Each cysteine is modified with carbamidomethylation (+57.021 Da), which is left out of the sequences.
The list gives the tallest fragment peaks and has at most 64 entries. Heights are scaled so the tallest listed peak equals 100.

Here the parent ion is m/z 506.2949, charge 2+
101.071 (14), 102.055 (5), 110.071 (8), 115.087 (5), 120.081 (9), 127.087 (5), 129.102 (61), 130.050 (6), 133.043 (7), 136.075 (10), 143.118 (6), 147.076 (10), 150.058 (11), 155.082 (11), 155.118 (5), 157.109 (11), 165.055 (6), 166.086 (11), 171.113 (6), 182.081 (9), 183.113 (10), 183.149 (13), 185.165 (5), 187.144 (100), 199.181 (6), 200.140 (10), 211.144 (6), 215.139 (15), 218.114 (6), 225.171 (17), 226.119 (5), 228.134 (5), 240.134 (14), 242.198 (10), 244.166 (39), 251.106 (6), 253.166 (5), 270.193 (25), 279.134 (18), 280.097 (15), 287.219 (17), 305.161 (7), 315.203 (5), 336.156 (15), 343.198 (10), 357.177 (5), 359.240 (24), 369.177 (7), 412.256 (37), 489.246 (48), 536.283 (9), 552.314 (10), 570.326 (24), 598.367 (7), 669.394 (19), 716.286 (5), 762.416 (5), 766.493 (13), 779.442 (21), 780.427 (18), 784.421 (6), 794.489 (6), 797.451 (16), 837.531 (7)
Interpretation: TIQVGTPAPK [near certain, 99%]
Formula: C45H78N12O14 | Error: -0.8 ppm | Intensity explained: 44% | Backbone bonds with an ion: 6 of 9 | Stretches of unproven order: T1-I2, G5-T6, P9-K10
Annotation: 244.166 (y_2) | 315.203 (y_3) | 412.256 (y_4) | 570.326 (y_6) | 669.394 (y_7) | 797.451 (y_8) | 215.139 (b_2) | 343.198 (b_3) | 129.102 (y_1-H2O) | 552.314 (y_6-H2O) | 779.442 (y_8-H2O) | 780.427 (y_8-NH3) | 187.144 (a_2) | 101.071 (imm Q)

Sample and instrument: The analysed material came from Caenorhabditis elegans. Conditions of this sample: strain: syp-4::ha(ie29); gfp::cosa-1(meIs8); genotype: HA-tagged SYP-4, GFP-tagged COSA-1; material: meiotic nuclei from germline; time: young adult (48 hours after L1); medium: peptone-enriched nematode growth medium with E. coli OP50; treatment: bait: anti-HA antibody (SYP-4::HA); extract: anti-HA immunoprecipitation, in-gel digestion. The proteins underwent chymotrypsin digestion.